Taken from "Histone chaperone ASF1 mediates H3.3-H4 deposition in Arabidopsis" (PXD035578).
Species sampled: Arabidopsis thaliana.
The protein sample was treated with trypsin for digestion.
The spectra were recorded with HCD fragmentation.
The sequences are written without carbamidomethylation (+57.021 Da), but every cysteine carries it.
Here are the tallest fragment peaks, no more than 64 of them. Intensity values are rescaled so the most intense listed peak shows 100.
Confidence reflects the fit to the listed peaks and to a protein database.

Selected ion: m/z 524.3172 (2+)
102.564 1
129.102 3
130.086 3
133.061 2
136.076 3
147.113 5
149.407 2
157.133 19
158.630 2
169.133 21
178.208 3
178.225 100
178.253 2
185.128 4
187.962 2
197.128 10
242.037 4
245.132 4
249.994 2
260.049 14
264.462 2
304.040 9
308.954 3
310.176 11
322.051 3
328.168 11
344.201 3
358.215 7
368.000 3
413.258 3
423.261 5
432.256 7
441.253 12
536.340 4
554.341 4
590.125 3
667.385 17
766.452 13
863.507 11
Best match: ALPVMLLYK (prob. 99%)
Theoretical neutral mass: 1046.6198 Da
Precursor mass error: +0.0 ppm
Matched intensity: 42%
Backbone bonds with an ion: 7 of 8
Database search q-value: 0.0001
Measured neutral mass: 1046.620 Da
Identified fragments:
| m/z | ion |
|---|---|
| 129.102 | y1-18 |
| 130.086 | y1-17 |
| 136.076 | immonium Y |
| 147.113 | y1 |
| 157.133 | a2 |
| 185.128 | b2 |
| 310.176 | y2 |
| 328.168 | internal PVM |
| 344.201 | internal VML |
| 358.215 | internal MLL |
| 423.261 | y3 |
| 432.256 | y7^2 |
| 441.253 | internal LPVM |
| 536.340 | y4 |
| 554.341 | internal PVMLL |
| 667.385 | y5 |
| 766.452 | y6 |
| 863.507 | y7 |